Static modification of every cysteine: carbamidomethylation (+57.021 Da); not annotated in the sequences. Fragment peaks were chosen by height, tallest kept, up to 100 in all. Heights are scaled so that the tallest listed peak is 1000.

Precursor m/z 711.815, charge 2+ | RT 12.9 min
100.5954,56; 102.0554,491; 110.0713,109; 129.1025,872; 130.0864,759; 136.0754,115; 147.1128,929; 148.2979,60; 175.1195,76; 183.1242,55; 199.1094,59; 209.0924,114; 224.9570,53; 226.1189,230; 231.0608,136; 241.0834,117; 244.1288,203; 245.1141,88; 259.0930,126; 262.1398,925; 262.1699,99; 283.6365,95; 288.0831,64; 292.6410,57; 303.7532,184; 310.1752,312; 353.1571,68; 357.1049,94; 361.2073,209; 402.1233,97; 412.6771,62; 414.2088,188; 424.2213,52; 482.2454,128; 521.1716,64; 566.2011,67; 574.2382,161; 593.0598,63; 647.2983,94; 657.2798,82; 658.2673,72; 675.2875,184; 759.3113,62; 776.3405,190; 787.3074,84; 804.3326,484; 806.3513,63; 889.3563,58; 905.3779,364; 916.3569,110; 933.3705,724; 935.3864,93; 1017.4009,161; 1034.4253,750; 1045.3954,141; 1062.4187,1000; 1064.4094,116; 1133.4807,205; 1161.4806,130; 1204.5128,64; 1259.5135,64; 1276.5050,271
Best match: RAGECTEEEVDK
Confidence: 99%
Modified residues: only the fixed ones
Chemical formula: C55H91N17O25S
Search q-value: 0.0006
Annotated peaks:
1062.42 → b9
147.11 → y1
262.14 → y2
129.10 → y1-H2O
130.09 → y1-NH3
1034.43 → a9
933.37 → b8
102.06 → immonium E
804.33 → b7
905.38 → a8
1276.51 → b11
361.21 → y3
1133.48 → a10
244.13 → y2-H2O
414.21 → b4
675.29 → b6
574.24 → b5
1045.40 → b9-NH3
1161.48 → b10
259.09 → int EE
241.08 → int EE-H2O
245.11 → y2-NH3
787.31 → b7-NH3
657.28 → b6-H2O
658.27 → b6-NH3

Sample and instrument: The biological material was derived from Drosophila melanogaster. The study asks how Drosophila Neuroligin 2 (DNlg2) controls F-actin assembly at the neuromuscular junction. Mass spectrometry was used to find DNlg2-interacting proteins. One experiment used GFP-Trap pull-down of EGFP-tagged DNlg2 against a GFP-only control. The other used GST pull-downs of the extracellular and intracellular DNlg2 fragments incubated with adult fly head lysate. The sample: extract: affinity pull-down. Proteins were cut into peptides with trypsin. Precursors were fragmented using HCD; instrument: Q Exactive.